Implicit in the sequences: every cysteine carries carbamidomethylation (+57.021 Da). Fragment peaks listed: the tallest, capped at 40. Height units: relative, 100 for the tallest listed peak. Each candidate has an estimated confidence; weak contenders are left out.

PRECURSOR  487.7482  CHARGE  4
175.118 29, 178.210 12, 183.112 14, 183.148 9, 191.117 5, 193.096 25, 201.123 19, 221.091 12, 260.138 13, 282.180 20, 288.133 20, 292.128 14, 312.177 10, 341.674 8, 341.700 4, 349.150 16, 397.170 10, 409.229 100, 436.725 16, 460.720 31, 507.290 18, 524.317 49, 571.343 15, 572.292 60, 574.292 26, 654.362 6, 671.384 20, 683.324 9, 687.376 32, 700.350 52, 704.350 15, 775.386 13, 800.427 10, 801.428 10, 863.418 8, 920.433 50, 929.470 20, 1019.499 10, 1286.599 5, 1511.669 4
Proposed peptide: NKPIAFEEVGYQYPHR
How sure: 0.99
Modifications: none; Theoretical neutral mass: 1946.9639 Da; Backbone bonds with an ion: 11 of 15; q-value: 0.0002; Protein match: Propane 2-monooxygenase, hydroxylase component large subunit (mimA, A0QTU8); Precursor neutral mass: 1946.964 Da; Order taken from the database: N1-A5
Labelled peaks:
y1: 175.12
int GY-CO: 193.10
int GY: 221.09
int PIA: 282.18
int YQ: 292.13
y2: 312.18
int GYQ: 349.15
y3: 409.23
y7^2: 460.72
b5-NH3: 507.29
b5: 524.32
y4: 572.29
b6-NH3: 654.36
b6: 671.38
y5-NH3: 683.32
y5: 700.35
b7: 800.43
y6: 863.42
y7: 920.43
b8: 929.47
y8: 1019.50

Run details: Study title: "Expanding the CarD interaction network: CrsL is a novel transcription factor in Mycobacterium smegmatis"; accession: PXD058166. The sample analysed here came from Mycolicibacterium smegmatis. Recorded for this sample: material: cells; genotype: wild type (untagged); time: stationary phase (24 h); medium: Middlebrook 7H9 with 0.2% glycerol and 0.05% Tween 80; extract: anti-FLAG immunoprecipitation eluate. Enzymatic digestion was performed using trypsin. Fragmentation: HCD; instrument: Orbitrap Fusion Lumos.